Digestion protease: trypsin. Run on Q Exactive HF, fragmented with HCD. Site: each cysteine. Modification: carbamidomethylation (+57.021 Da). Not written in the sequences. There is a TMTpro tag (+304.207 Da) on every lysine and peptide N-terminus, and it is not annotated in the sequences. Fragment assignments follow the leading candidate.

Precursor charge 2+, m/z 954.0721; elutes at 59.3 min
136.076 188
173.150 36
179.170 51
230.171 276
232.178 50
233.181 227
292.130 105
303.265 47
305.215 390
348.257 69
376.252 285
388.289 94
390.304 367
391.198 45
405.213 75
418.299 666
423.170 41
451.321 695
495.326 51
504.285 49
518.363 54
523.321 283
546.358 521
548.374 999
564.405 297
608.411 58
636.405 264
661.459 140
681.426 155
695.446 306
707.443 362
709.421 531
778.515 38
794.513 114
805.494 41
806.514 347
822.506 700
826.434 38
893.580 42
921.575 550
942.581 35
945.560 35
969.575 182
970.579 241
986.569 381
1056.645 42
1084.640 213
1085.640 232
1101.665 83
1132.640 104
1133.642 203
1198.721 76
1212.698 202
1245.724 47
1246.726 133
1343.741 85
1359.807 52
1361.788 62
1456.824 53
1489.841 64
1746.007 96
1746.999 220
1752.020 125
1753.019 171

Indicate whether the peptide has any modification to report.
The answer is no.

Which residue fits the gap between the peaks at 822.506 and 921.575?
Measured gap 99.069 versus residue mass 99.068: a match to valine (V).

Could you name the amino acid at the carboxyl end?
K, that is, lysine.

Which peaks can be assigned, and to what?
451.321 (y1), 564.405 (y2), 695.446 (y3), 986.569 (y5), 1085.640 (y6), 1198.721 (y7), 1361.788 (y8), 1489.841 (y9), 418.299 (b1), 546.358 (b2), 709.421 (b3), 822.506 (b4), 921.575 (b5), 1084.640 (b6), 1212.698 (b7), 1343.741 (b8), 1456.824 (b9), 805.494 (y4-H2O), 390.304 (a1), 518.363 (a2), 681.426 (a3), 794.513 (a4), 893.580 (a5), 1056.645 (a6), 945.560 (parent-NH3++), 292.130 (internal QY), 391.198 (internal VYQ), 405.213 (internal QYL), 423.170 (internal YQM), 504.285 (internal QYLV), 136.076 (Imm-Y), 305.215 (tag ion)

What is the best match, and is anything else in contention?
IQYLVYQMLK
Confidence: 99%

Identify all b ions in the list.
b1, b2, b3, b4, b5, b6, b7, b8 and b9.